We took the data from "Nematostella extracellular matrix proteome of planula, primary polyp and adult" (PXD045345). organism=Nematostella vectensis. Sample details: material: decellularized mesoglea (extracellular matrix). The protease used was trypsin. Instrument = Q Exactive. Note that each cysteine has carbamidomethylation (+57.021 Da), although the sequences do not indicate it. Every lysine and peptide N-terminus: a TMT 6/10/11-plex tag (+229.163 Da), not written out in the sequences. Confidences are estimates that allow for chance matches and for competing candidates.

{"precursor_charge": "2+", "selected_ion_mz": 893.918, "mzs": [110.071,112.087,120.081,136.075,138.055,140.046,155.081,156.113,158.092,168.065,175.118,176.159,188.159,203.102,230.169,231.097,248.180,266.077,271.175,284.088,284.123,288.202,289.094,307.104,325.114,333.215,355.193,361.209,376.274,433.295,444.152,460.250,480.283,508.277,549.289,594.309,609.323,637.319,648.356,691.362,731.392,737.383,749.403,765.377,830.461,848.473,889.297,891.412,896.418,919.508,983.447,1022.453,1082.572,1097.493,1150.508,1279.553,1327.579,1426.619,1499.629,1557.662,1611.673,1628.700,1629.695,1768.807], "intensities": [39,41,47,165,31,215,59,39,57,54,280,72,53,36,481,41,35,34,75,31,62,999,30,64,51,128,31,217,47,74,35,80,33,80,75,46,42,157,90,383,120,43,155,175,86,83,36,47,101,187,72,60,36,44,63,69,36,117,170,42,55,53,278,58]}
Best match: MFEQMSNTEGDLR
Confidence: high
Modified residues: only the fixed ones; Calculated monoisotopic mass: 1785.8229 Da; Cleavages seen: 10 of 12; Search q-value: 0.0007; Protein match: Dystrophin (NEMVEDRAFT_v1g105253, A7S5C8); Organism: Nematostella vectensis; Measured neutral mass: 1785.821 Da; Order not shown by the fragments: T8-E9, G10-D11
Assignments:
  112.087 R-NH3 immonium
  120.081 F immonium
  158.092 y1-NH3
  175.118 y1
  203.102 int. TE-CO
  230.169 cleaved tag
  231.097 int. TE
  271.175 y2-NH3
  288.202 y2
  333.215 a1
  361.209 b1
  460.250 y4
  480.283 a2
  508.277 b2
  609.323 a3
  637.319 b3
  737.383 a4
  765.377 b4
  891.412 y8
  896.418 b5
  983.447 b6
  1022.453 y9
  1097.493 b7
  1150.508 y10
  1279.553 y11
  1327.579 b9
  1426.619 y12
  1499.629 b11